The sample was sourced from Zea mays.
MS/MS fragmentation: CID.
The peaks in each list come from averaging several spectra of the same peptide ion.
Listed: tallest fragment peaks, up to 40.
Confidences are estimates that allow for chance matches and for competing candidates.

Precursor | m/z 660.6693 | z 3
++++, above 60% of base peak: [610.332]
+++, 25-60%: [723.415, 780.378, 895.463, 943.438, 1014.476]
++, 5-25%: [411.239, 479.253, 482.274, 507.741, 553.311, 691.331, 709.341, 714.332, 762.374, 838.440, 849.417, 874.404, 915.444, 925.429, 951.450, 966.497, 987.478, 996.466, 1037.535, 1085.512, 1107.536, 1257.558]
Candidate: EVLHTEAYAAGDLGAAVHR, 99%
PTMs: none
Molecular formula: C86H134N26O28
Theoretical neutral mass: 1978.9861 Da
Matched intensity: 88%
Backbone bonds with an ion: 12 of 18
Stretches of unproven order: E1-H4, T5-E6, V17-R19
Assignments:
* 610.33 = y6
* 780.38 = b7
* 895.46 = y9
* 943.44 = b8
* 723.42 = y7
* 1014.48 = b9
* 553.31 = y5
* 482.27 = y4
* 966.50 = y10
* 762.37 = b7-H2O
* 838.44 = y8
* 1257.56 = b12
* 709.34 = b6
* 411.24 = y3
* 507.74 = b9 2+
* 996.47 = b9-H2O
* 1085.51 = b10
* 1037.54 = y11
* 925.43 = b8-H2O
* 691.33 = b6-H2O
* 479.25 = b4
* 915.44 = a8
* 714.33 = b14 2+